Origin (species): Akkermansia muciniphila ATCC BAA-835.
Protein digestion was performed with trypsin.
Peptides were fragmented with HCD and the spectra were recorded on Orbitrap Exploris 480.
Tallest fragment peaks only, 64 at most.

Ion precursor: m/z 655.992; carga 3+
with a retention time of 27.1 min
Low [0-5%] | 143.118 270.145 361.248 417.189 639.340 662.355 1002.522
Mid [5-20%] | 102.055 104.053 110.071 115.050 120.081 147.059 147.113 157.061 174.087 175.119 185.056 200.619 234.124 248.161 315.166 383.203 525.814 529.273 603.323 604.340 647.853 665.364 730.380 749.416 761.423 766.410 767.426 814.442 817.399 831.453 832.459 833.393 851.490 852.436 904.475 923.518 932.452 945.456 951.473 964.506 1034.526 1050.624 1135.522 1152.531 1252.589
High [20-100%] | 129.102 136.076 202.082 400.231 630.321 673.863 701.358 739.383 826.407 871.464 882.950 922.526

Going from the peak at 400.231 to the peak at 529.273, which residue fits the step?
The difference is 129.042, which corresponds to glutamate (E), residue mass 129.043.

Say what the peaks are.
ion	m/z
y1 +R	175.119
y4 +PGA	400.231
y4++	200.619
y5 +E	529.273
y6 +T	630.321
y7 +A	701.358
y8 +L	814.442
y9 +G	871.464
y10 +Y	1034.526
y13++ +GRV	673.863
y14++ +M	739.383
y15++ +C[Propionamide]	826.407
y16++ +L	882.950
b2 +SN	202.082
b3 +L	315.166
b7++	417.189
b8 +V	932.452
b10 +YG	1152.531
y4-NH3	383.203
y14-H2O++	730.380
y15-H2O++	817.399
b2-NH3	185.056
a2	174.087
immonium E	102.055
immonium M	104.053
immonium Y	136.076

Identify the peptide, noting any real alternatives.
SNLC[Propionamide]MGRVYGLATEPGAR, 90%

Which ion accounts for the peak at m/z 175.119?
Identity of m/z 175.119: y1 - the last residue (R), charge 1+.

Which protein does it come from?
Hyalurononglucosaminidase (Amuc_0052, B2ULA9), residues 347 to 364.